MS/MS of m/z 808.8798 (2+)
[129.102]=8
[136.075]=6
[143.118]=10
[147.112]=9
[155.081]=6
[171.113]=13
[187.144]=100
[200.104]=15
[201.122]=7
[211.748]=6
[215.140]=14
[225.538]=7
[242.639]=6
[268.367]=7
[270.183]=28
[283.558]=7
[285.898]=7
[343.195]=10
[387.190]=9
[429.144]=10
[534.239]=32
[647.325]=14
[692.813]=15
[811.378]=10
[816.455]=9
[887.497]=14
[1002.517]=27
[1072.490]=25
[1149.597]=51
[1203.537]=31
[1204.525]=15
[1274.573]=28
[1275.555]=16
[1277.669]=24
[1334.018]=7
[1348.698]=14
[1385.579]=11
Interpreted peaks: 147.112 [y1 +K]; 534.239 [y4 +EEE]; 647.325 [y5 +L]; 1072.490 [y8 +DFY]; 1203.537 [y9 +M]; 1274.573 [y10 +A]; 215.140 [b2 +TI]; 343.195 [b3 +Q]; 129.102 [y1-H2O]; 387.190 [y3-H2O]; 1385.579 [y11-NH3]; 692.813 [y11-H2O^2]; 187.144 [a2]; 200.104 [int QA]; 136.075 [Y immonium]
Candidate sequences:
1) TIQAMDFYLEEEK, high
Mods: none
Error: +0.7 ppm
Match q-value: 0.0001
Protein match: Centromere-associated protein E-like isoform X1 (LOC113505257, A0A7E5WSC0)
Protein positions: 734-746
Protein's organism: Trichoplusia ni

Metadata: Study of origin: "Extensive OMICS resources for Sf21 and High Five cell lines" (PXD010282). Species in the dataset: Spodoptera frugiperda and Trichoplusia ni. Recorded for this sample: strain: High Five; material: cells; extract: tryptic peptides, high pH reversed-phase prefractionated; method: MaxQuant Andromeda peak list, HCD FTMS. Enzyme used for proteolysis: trypsin. Processing: isotope clusters collapsed and converted to charge 1; other peaks left as measured.